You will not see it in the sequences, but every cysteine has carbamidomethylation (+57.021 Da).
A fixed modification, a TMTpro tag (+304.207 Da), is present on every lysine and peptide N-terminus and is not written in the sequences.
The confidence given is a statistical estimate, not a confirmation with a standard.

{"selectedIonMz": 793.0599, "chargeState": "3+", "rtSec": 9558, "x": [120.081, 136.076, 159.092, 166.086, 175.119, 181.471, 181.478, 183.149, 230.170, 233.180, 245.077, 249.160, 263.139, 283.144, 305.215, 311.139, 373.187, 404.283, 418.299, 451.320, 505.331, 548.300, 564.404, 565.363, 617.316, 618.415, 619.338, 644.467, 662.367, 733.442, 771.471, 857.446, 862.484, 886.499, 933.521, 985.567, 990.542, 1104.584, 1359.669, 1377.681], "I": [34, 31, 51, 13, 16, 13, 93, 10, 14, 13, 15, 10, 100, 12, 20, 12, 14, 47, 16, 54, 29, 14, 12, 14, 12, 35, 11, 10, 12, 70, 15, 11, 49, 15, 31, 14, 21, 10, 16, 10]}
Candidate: VTLDEAGNEGSWFYIQPF 99%
Mods: only the fixed ones | Calculated monoisotopic mass: 2376.1599 Da | Explained intensity: 62% | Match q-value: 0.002 | Precursor neutral mass: 2376.158 Da | Specificity: one end was not made by the enzyme | Residues the ladder does not order: E9-S11, W12-Q16
Fragment assignments: imm(F) at 120.081; imm(Y) at 136.076; imm(W) at 159.092; y1+ at 166.086; DE internal at 245.077; y2+ at 263.139; FY-CO internal at 283.144; cleaved tag at 305.215; FY internal at 311.139; y3-H2O+ at 373.187; b1+ at 404.283; b2+ at 505.331; b3+ at 618.415; b4+ at 733.442; b5+ at 862.484; b6+ at 933.521; b7+ at 990.542; b8+ at 1104.584; b11-H2O+ at 1359.669; b11+ at 1377.681

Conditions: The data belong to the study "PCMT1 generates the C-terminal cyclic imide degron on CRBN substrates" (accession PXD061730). Organisms in this study: Homo sapiens and Mus musculus. The digest was prepared with trypsin. Spectra from Orbitrap Eclipse, fragmentation method HCD.